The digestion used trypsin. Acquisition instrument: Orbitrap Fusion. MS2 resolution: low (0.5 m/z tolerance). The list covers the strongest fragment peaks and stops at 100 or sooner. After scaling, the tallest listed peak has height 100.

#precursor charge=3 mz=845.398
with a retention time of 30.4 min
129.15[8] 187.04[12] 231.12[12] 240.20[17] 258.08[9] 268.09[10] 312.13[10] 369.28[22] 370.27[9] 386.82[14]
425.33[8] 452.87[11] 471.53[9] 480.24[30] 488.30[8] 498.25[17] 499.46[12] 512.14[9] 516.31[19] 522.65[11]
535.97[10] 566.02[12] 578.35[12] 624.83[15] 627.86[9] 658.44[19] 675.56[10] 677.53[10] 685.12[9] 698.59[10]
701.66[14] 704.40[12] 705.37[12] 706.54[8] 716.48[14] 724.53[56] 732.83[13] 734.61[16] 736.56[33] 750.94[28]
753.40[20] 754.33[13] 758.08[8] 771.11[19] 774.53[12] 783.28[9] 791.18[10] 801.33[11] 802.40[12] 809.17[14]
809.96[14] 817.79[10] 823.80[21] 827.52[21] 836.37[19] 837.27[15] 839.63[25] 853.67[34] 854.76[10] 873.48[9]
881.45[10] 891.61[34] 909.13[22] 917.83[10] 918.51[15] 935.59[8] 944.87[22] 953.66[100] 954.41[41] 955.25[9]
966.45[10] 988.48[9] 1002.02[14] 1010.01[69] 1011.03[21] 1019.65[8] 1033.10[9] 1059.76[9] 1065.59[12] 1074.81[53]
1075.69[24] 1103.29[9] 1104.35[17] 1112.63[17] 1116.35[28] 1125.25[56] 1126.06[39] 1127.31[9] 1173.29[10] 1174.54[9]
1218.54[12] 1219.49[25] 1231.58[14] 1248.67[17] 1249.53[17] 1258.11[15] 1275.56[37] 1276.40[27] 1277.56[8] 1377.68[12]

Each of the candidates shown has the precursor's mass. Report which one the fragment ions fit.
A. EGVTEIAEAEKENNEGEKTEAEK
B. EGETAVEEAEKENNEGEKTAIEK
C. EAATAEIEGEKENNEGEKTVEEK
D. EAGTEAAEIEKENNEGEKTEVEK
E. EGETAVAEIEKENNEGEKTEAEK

A fits best.

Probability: 99%
Peaks accounted for:
129.15: y1-H2O+
187.04: b2+
258.08: a3+ or y2-H2O+
268.09: b3-H2O+
498.25: b5-H2O+
516.31: b5+
624.83: y11++
705.37: y6+
753.40: y13++
758.08: b14++
817.79: y14++
839.63: precursor-H2O+++
853.67: y15++
873.48: y8-H2O+
891.61: y8+
917.83: y16++
953.66: y17++
1010.01: y18++
1074.81: y19++
1125.25: y20++
1174.54: y21++
1248.67: y11+
1377.68: y12+